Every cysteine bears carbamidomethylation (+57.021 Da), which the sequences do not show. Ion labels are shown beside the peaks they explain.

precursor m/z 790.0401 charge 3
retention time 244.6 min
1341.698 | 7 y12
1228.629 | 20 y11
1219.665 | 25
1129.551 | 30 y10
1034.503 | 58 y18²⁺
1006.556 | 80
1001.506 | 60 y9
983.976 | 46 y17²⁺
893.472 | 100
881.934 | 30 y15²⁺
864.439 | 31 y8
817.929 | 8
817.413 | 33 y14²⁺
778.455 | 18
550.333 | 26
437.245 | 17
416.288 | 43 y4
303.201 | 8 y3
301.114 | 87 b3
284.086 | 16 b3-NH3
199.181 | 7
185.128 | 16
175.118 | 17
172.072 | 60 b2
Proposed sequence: NGETGFEYELVQHFADDLGVK (99%)
Mods: none
Calculated monoisotopic mass: 2367.1019 Da
Precursor error: -1.4 ppm
Cleavages seen: 12 of 20
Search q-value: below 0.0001
Protein: Membrane-bound lytic murein transglycosylase F (mltF, Q88P17)
Position in protein: 59-79
Taxon: Pseudomonas putida
Order not shown by the fragments: N1-G2, G5-F6, Y8-E9, F14-D17, G19-K21

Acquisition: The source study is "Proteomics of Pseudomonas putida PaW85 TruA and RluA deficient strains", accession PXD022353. The origin of the sample is Pseudomonas putida KT2440. Recorded for this sample: strain: PaW85 (KT2440 isogenic); material: whole cells; genotype: rluA deletion; medium: M9 glucose + casamino acids; time: mid-log phase. Enzyme used for proteolysis: trypsin. Mass spectrometer: LTQ Orbitrap XL.